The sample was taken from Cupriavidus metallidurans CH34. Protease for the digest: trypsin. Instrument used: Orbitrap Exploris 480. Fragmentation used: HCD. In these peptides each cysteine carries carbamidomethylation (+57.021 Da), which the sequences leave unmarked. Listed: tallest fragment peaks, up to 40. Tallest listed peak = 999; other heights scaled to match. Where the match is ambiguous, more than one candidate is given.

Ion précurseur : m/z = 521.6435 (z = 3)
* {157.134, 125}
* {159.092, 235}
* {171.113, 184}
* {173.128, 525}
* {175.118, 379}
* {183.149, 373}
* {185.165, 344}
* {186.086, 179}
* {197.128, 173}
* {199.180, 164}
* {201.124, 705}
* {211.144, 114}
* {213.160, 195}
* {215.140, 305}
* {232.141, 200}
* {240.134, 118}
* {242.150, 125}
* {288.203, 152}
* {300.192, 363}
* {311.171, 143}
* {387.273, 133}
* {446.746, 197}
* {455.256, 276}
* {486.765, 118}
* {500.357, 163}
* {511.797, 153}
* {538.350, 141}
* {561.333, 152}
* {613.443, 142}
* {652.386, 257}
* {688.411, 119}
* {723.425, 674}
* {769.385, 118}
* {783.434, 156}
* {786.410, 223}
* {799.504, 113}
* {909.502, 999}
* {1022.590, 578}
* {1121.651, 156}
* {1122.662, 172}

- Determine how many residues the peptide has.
  Peptide length = 14 residues.

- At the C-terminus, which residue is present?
  R, that is, arginine.

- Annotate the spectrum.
  y1+ +R at 175.118, y2+ +I at 288.203, y4+ +HL at 538.350, y5+ +N at 652.386, y6+ +A at 723.425, y7+ +W at 909.502, y7++ at 455.256, y8+ +I at 1022.590, y8++ at 511.797, y9+ +V at 1121.651, y9++ at 561.333, b3+ +AGI at 242.150, y7-NH3++ at 446.746, b4-H2O+ at 311.171, int GI at 171.113, int IS-CO at 173.128, int LV-CO at 185.165, int AN at 186.086, int IS at 201.124, int LV at 213.160, int SLV at 300.192, W immonium at 159.092, y9+ 13C at 1122.662

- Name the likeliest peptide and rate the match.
  1) AGISLVIWANHLIR (0.99)

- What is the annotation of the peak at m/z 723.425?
  m/z 723.425 is labelled y6+, which refers to the last 6 residues (ANHLIR), charge 1+.

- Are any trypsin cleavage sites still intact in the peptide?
  None.